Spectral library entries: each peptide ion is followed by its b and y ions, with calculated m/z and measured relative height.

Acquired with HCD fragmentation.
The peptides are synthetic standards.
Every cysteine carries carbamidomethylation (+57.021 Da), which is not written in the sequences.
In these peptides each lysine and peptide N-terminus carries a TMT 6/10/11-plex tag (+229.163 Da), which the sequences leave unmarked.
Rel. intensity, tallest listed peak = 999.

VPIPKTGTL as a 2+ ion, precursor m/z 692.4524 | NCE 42
329.239  999 (b1) | 423.268  30 (y6^2)
426.291  120 (b2) | 497.347  20 (b5^2)
539.375  150 (b3) | 547.871  10 (b6^2)
748.477  70 (y5) | 845.529  859 (y6)
958.613  40 (y7) | 1055.666  220 (y8)

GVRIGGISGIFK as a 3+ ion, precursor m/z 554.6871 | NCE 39
262.176  45 (y2^2) | 271.684  125 (b3^2)
376.276  500 (y1) | 385.248  148 (b6^2)
386.260  79 (b2) | 441.790  57 (b7^2)
485.306  102 (b8^2) | 513.817  272 (b9^2)
523.344  999 (y2) | 542.361  34 (b3)
570.359  238 (b10^2) | 636.428  125 (y3)
643.893  193 (b11^2) | 688.435  34 (y11^2)
693.450  295 (y4) | 769.488  57 (b6)
780.482  340 (y5) | 882.572  34 (b7)
893.566  102 (y6) | 1007.609  34 (y8)
1026.626  102 (b9) | 1139.710  68 (b10)

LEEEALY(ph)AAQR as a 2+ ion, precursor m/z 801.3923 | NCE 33
175.119  999 (y1) | 303.178  350 (y2)
343.254  779 (b1) | 374.215  160 (y3)
445.252  180 (y4) | 472.297  559 (b2)
601.339  370 (b3) | 688.281  150 (y5)
730.382  490 (b4) | 872.403  350 (y7)
914.503  370 (b6) | 1001.445  120 (y8)
1130.488  130 (y9) | 1157.533  200 (b7)
1228.570  140 (b8) | 1259.530  150 (y10)
1299.607  160 (b9) | 1427.666  180 (b10)

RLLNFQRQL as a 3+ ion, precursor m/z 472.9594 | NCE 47
132.102  310 (y1) | 193.639  839 (b1^2)
250.181  110 (b2^2) | 260.160  50 (y2)
306.723  150 (b3^2) | 363.745  999 (b4^2)
386.271  270 (b1) | 416.262  250 (y3)
437.279  340 (b5^2) | 499.355  80 (b2)
501.308  440 (b6^2) | 544.320  250 (y4)
612.439  110 (b3) | 691.389  200 (y5)
726.482  270 (b4) | 805.432  240 (y6)
873.551  70 (b5) | 918.516  110 (y7)
1001.609  70 (b6) | 1031.600  50 (y8)

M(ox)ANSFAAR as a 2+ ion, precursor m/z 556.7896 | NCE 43
175.119  999 (y1) | 246.156  70 (y2)
317.193  60 (y3) | 377.206  40 (b1)
448.243  90 (b2) | 464.262  160 (y4)
551.294  90 (y5) | 649.318  140 (b4)
665.337  200 (y6) | 736.374  779 (y7)
796.386  70 (b5)

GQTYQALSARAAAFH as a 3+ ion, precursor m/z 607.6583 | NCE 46
156.077  999 (y1) | 287.192  160 (b1)
303.145  80 (y2) | 374.182  20 (y3)
415.250  310 (b2) | 445.219  20 (y4)
472.259  70 (y9^2) | 516.298  400 (b3)
653.359  60 (b10^2) | 679.361  150 (b4)
688.878  20 (b11^2) | 724.396  30 (b12^2)
759.915  10 (b13^2) | 807.420  130 (b5)
830.427  30 (y8) | 833.449  10 (b14^2)
878.457  100 (b6) | 943.511  20 (y9)
991.541  20 (b7) | 1014.548  20 (y10)
1078.573  10 (b8)

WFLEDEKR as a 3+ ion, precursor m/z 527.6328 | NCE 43
175.119  829 (y1) | 266.692  979 (y2^2)
331.213  999 (y3^2) | 388.727  250 (y4^2)
416.250  549 (b1) | 453.248  20 (y5^2)
509.790  50 (y6^2) | 532.377  60 (y2)
563.318  509 (b2) | 583.324  140 (y7^2)
661.419  50 (y3) | 676.402  190 (b3)
703.890  70 (b7^2) | 776.446  30 (y4)
805.445  80 (b4) | 905.489  30 (y5)
920.472  170 (b5) | 1018.573  50 (y6)
1049.514  30 (b6) | 1165.641  50 (y7)

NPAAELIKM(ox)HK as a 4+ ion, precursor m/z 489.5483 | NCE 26
257.171  115 (y2^2) | 330.689  115 (y3^2)
339.881  115 (y4^3) | 344.213  538 (b1)
376.276  384 (y1) | 377.576  154 (y5^3)
415.270  500 (y6^3) | 458.284  154 (y7^3)
481.963  115 (y8^3) | 509.318  999 (y4^2)
512.303  423 (b3) | 513.335  384 (y2)
527.306  154 (b10^3) | 537.993  77 (y10^3)
565.860  730 (y5^2) | 583.340  461 (b4)
622.402  384 (y6^2) | 648.408  307 (b8^2)
660.370  230 (y3) | 686.923  269 (y7^2)
712.383  999 (b5) | 721.926  192 (b9^2)
722.442  461 (y8^2) | 825.467  461 (b6)
938.551  38 (b7)

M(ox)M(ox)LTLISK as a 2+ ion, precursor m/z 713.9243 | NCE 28
376.276  539 (y1) | 377.206  490 (b1)
463.308  999 (y2) | 524.241  120 (b2)
576.392  649 (y3) | 637.325  130 (b3)
689.476  599 (y4) | 738.373  150 (b4)
790.524  500 (y5) | 851.457  130 (b5)
903.608  210 (y6) | 964.541  140 (b6)
1050.643  160 (y7)

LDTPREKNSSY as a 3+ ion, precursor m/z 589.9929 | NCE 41
182.081  110 (y1) | 269.113  60 (y2)
343.254  160 (b1) | 406.745  40 (b5^2)
458.281  999 (b2) | 559.329  380 (b3)
605.325  150 (y8^2) | 655.849  450 (y9^2)
713.362  120 (y10^2) | 827.446  100 (y5)
941.525  60 (b6) | 956.489  90 (y6)

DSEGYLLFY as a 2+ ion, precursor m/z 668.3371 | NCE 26
182.081  50 (y1) | 329.150  300 (y2)
561.272  10 (b3) | 618.293  50 (b4)
781.357  390 (b5) | 894.441  889 (b6)
1007.525  999 (b7) | 1154.593  50 (b8)

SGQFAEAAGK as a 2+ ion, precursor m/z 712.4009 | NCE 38
317.202  529 (b1) | 374.224  390 (b2)
376.276  519 (y1) | 433.297  939 (y2)
502.282  999 (b3) | 504.334  709 (y3)
575.371  949 (y4) | 649.351  619 (b4)
704.414  559 (y5) | 720.388  500 (b5)
775.451  509 (y6) | 849.430  749 (b6)
920.468  480 (b7) | 922.520  340 (y7)
991.505  270 (b8) | 1048.526  130 (b9)
1050.578  50 (y8) | 1107.600  180 (y9)

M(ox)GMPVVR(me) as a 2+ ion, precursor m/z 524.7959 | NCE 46
189.135  999 (y1) | 288.203  40 (y2)
377.206  10 (b1) | 434.227  60 (b2)
484.324  100 (y4) | 565.268  70 (b3)
615.365  30 (y5) | 672.386  200 (y6)